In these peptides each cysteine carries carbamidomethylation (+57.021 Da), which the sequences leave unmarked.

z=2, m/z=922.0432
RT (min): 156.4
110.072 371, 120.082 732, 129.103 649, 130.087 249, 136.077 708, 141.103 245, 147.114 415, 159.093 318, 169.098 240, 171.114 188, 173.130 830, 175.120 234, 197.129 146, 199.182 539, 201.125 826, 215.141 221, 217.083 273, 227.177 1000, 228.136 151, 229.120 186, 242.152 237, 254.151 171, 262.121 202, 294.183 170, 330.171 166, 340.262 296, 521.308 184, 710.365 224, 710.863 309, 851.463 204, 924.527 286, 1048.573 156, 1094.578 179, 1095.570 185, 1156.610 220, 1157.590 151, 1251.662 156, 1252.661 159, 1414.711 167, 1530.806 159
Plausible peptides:
1. ILLLENVNQTAINIFK, highly likely
Mods: none | Calculated monoisotopic mass: 1842.0615 Da | Backbone bonds with an ion: 6 of 15 | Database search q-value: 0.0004 | Protein match: 2-oxoglutarate reductase (SER33, Q5A3K7) | Neutral mass: 1842.072 Da | Residues whose order the peaks leave open: L4-V7, N8-I12, N13-I14
Peaks accounted for:
147.114  y1
294.183  y2
521.308  y4
1048.573  y9
227.177  b2
340.262  b3
129.103  y1-H2O
130.087  y1-NH3
199.182  a2
120.082  Imm-F

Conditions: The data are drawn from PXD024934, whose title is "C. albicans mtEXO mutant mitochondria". The sample material stems from Candida albicans. Sample conditions: material: isolated mitochondria; extract: FASP trypsin digest. Protease used: trypsin. The mass spectrometer used was LTQ Orbitrap Elite, with HCD as the fragmentation method.